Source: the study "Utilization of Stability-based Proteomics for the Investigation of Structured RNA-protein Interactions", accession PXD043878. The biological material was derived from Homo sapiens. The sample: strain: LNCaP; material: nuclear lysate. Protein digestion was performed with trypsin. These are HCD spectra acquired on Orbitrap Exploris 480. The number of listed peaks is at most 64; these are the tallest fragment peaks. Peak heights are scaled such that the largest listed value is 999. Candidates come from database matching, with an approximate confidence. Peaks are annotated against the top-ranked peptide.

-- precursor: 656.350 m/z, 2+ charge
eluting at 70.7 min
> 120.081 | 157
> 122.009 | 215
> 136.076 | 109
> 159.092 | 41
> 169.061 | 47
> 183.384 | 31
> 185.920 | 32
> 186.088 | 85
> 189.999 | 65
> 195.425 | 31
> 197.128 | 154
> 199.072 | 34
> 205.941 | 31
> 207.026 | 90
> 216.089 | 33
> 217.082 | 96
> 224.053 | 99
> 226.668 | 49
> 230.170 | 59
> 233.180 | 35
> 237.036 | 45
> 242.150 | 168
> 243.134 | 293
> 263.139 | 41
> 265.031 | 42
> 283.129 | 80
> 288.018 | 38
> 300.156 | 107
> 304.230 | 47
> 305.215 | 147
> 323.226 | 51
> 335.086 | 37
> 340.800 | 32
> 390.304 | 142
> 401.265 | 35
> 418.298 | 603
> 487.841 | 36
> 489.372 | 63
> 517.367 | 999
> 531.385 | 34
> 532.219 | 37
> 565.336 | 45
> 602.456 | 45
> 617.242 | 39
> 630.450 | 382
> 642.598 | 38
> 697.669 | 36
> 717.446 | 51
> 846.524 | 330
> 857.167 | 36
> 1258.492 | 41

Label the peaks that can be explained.
418.298 -> b1 +[+304.2071]-I, 517.367 -> b2 +V, 630.450 -> b3 +I, 846.524 -> b5 +TD, 242.150 -> y2-H2O, 243.134 -> y2-NH3, 300.156 -> y3-NH3, 390.304 -> a1, 489.372 -> a2, 602.456 -> a3, 186.088 -> int. GQ, 199.072 -> int. TD-H2O, 207.026 -> int. C[+45.9877]G, 217.082 -> int. TD, 237.036 -> int. DC[+45.9877]-CO, 265.031 -> int. DC[+45.9877], 335.086 -> int. C[+45.9877]GQ, 305.215 -> tag ion

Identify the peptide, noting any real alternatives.
  [+304.2071]-IVITDC[+45.9877]GQL	0.90

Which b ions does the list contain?
b1, b2, b3 and b5.